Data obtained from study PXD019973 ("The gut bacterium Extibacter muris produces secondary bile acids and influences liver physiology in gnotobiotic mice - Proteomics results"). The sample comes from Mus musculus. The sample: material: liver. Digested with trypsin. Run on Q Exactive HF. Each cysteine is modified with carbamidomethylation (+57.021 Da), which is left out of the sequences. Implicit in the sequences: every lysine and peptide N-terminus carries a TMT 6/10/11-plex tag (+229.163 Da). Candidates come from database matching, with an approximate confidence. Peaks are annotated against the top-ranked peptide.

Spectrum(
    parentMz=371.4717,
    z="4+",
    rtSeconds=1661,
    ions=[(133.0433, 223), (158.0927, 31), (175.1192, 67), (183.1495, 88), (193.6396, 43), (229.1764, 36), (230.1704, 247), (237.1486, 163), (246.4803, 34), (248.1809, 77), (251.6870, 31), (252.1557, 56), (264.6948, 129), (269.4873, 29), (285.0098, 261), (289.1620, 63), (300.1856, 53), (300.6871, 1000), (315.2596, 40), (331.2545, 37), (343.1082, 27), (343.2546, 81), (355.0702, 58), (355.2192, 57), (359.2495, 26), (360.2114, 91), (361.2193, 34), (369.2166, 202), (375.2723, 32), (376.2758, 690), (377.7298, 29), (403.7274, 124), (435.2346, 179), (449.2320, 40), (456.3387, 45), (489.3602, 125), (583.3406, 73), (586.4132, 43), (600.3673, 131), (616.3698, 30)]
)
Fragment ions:
ion	m/z
y1 +K	376.2758
y2 +I	489.3602
y3 +P	586.4132
b1²⁺ +R	193.6396
b3 +VD	600.3673
b3²⁺	300.6871
b4²⁺ +H	369.2166
b4³⁺	246.4803
b5²⁺ +C	449.2320
y1-NH3	359.2495
b3-NH3	583.3406
b4-H2O²⁺	360.2114
Imm-C(cam)	133.0433
cleaved tag	230.1704
Top candidate: RVDHCPIK
Reliability: 99%
Modified residues: only the fixed ones
Mass error: +2.3 ppm
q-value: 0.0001
Protein's organism: Mus musculus
Neutral mass: 1481.858 Da